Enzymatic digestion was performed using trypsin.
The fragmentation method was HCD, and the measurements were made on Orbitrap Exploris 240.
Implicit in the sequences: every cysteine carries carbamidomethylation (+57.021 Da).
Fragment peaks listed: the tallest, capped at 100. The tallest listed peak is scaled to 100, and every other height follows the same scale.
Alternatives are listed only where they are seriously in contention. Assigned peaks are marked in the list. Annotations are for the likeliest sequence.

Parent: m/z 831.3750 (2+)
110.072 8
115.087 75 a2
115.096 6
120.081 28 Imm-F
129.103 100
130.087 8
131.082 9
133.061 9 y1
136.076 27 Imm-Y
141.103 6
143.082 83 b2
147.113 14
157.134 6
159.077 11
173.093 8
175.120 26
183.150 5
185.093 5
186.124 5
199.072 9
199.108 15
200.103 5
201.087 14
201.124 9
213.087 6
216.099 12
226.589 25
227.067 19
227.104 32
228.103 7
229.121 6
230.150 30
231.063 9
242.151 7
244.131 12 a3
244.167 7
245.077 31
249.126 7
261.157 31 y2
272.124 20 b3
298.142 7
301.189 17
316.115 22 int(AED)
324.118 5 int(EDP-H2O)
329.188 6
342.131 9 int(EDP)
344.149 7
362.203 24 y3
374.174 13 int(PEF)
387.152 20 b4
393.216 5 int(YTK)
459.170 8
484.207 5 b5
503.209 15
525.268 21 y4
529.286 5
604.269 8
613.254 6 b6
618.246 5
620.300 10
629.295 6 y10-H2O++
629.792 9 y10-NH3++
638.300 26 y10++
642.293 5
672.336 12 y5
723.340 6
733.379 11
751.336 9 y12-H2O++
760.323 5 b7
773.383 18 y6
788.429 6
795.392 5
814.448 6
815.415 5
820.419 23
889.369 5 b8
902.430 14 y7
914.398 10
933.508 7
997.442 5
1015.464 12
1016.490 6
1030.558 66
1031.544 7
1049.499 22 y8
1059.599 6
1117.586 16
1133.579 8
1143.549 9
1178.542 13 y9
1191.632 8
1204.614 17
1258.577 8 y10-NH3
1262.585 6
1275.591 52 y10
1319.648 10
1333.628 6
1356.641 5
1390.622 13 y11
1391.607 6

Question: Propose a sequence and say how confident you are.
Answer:
- AAEDPEFETFYTKN 0.99